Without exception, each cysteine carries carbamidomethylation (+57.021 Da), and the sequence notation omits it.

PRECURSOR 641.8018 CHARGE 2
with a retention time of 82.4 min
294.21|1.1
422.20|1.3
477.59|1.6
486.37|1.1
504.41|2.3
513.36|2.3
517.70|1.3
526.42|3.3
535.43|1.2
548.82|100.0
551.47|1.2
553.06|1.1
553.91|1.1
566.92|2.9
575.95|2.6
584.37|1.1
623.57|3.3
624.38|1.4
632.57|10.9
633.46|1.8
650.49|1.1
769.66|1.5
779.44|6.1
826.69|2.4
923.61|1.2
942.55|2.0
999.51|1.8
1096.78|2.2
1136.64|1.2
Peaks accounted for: y6 at 779.44, y9 at 1096.78, y9++ at 548.82, b5 at 504.41, b10 at 1136.64
Proposed sequence: DAPGYEDLQFK
Match confidence: very strong, 99%
Monoisotopic mass: 1281.5877 Da
Share of listed intensity explained: 69%
Bond coverage: 3 of 10
Source protein: Dihydrolipoyllysine-residue acetyltransferase component of pyruvate dehydrogenase complex (pdhC, P21883)
Precursor neutral mass: 1281.589 Da
Residues the ladder does not order: D1-A2, P3-Y5, E6-F10

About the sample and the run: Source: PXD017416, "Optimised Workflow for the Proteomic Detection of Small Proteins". Source species: Bacillus subtilis subsp. subtilis str. 168. Enzyme: trypsin. Fragmentation type: CID. MS2 resolution: low (0.5 m/z tolerance).